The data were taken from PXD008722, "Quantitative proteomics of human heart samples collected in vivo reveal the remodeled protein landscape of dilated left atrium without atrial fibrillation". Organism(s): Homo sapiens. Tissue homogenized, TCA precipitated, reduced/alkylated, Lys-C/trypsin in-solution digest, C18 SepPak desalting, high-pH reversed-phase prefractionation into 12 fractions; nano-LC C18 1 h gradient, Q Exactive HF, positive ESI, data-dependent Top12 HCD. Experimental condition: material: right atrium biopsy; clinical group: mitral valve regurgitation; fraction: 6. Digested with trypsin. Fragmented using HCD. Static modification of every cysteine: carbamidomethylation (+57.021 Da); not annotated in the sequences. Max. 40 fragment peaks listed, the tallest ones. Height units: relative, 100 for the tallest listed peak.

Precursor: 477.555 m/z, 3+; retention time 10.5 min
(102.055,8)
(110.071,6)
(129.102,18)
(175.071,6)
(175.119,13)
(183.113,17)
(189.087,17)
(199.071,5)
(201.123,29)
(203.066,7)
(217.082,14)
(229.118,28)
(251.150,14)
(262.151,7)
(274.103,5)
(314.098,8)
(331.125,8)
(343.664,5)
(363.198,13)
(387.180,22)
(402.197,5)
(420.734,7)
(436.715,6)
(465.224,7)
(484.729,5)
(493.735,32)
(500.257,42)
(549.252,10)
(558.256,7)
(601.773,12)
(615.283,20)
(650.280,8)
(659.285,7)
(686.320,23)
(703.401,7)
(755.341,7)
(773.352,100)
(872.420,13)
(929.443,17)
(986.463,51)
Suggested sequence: IDSEGGVSAN(deam)HTSR
ID confidence: confident, 99%
Formula: C56H91N19O25 | Share of listed intensity explained: 88% | Bonds covered: 13 of 13 | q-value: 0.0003 | From protein: Peroxisomal multifunctional enzyme type 2 (HSD17B4, P51659) | Location: 302-315 | Species: Homo sapiens
Interpreted peaks:
  773.35 y7
  986.46 y10
  500.26 y4
  493.74 y10^2
  201.12 a2
  229.12 b2
  686.32 y6
  387.18 y7^2
  615.28 y5
  929.44 y9
  189.09 int. TS
  217.08 int. SE
  175.12 y1
  363.20 y3
  872.42 y8
  601.77 y12^2
  549.25 y11-18^2
  331.13 int. SEGG
  102.06 immonium E
  650.28 y13-18^2
  465.22 y9^2
  755.34 y7-18
  262.15 y2
  558.26 y11^2
  203.07 int. DS
  659.29 y13^2
  110.07 immonium H
  436.72 y8^2
  175.07 int. DS-28
  274.10 int. SEG
  199.07 int. SE-18
  343.66 y6^2
  484.73 y10-18^2